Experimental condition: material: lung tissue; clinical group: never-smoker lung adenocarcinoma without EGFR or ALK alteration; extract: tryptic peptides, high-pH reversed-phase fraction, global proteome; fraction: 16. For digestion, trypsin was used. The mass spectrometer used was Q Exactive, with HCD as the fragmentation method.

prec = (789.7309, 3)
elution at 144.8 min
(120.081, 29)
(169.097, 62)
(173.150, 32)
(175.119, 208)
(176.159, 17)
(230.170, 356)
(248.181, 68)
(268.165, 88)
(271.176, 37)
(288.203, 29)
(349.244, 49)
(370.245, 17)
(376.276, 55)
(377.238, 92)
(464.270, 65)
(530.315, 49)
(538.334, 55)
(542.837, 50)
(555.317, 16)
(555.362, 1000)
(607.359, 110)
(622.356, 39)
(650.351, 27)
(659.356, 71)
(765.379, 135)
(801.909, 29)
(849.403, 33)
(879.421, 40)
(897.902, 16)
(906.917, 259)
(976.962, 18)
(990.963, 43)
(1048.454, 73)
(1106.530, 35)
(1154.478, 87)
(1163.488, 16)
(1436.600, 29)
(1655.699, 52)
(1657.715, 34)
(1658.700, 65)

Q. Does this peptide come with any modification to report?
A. Yes, the peptide is modified: a TMT 6/10/11-plex tag on the N-terminus, carbamidomethylation on C6 and a TMT 6/10/11-plex tag on K10.

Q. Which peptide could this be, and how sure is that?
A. (tmt)-FSWDNC(cam)DEGK(tmt)DPAVIR [near certain, 99%]

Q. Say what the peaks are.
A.
- 175.12: y(1)
- 288.20: y(2)
- 555.36: y(5)
- 542.84: y(8)^2+
- 607.36: y(9)^2+
- 801.91: y(12)^2+
- 377.24: b(1)
- 464.27: b(2)
- 650.35: b(3)
- 765.38: b(4)
- 879.42: b(5)
- 1154.48: b(7)
- 849.40: b(10)^2+
- 906.92: b(11)^2+
- 990.96: b(13)^2+
- 271.18: y(2)-NH3
- 370.25: y(3)-NH3
- 538.33: y(5)-NH3
- 349.24: a(1)
- 622.36: a(3)
- 169.10: internal-PA
- 268.17: internal-PAV
- 530.32: internal-GK(tmt)D
- 659.36: internal-DEGK(tmt)
- 120.08: imm(F)
- 230.17: cleaved tag

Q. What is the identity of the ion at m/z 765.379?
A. The peak at m/z 765.379 comes from b(4), that is, the first 4 residues (FSWD), charge 1+.

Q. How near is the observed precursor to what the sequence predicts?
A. Compared with the calculated m/z (789.7316), the error amounts to -0.9 ppm.

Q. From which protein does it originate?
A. Ganglioside GM2 activator (GM2A, P17900), residues 34 to 49.